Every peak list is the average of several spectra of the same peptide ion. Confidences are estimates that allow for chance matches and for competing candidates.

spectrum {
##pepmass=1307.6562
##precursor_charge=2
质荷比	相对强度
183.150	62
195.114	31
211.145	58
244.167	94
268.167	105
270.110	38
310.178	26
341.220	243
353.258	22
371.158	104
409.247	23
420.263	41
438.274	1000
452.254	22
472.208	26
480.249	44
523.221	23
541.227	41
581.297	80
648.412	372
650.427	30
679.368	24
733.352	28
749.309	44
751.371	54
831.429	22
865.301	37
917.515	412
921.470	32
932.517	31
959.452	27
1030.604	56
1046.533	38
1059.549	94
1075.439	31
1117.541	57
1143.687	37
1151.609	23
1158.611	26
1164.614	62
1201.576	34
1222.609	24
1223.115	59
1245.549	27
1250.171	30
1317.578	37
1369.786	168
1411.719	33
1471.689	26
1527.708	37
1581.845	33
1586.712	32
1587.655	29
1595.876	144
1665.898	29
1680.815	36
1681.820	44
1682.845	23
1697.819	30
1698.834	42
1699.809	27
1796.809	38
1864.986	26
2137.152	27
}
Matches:
1. GIPLPTGDTS[Phospho]PEPELLPGDPLPPPK: likely, 75%
2. GIPLPTGDT[Phospho]SPEPELLPGDPLPPPK: unlikely, 15%
3. GIPLPT[Phospho]GDTSPEPELLPGDPLPPPK: unlikely, 5%
Too few site-determining ions to place the modification firmly.
From protein: Eukaryotic translation initiation factor 3 subunit G (Eif3g, Q9Z1D1)
Ions assigned, assuming the first: 244.167 [y2], 341.220 [y3], 438.274 [y4], 648.412 [y6], 917.515 [y9], 1030.604 [y10], 1143.687 [y11], 1369.786 [y13], 1595.876 [y15], 1117.541 [y21^2], 1222.609 [y23^2], 268.167 [b3], 1245.549 [b12], 1697.819 [b16], 420.263 [y4-H2O], 921.470 [b10-H3PO4], 183.150 [IP-CO internal], 195.114 [PP internal], 211.145 [IP internal], 270.110 [PGD internal], 371.158 [PTGD internal], 409.247 [PLPT internal], 472.208 [PTGDT internal], 480.249 [PGDPL internal], 581.297 [PLPTGD internal], 679.368 [PEPELL internal], 1223.115 [y23^2 M+1], 1698.834 [b16 M+1]

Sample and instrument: The sample was prepared from Mus musculus. MS/MS fragmentation: HCD.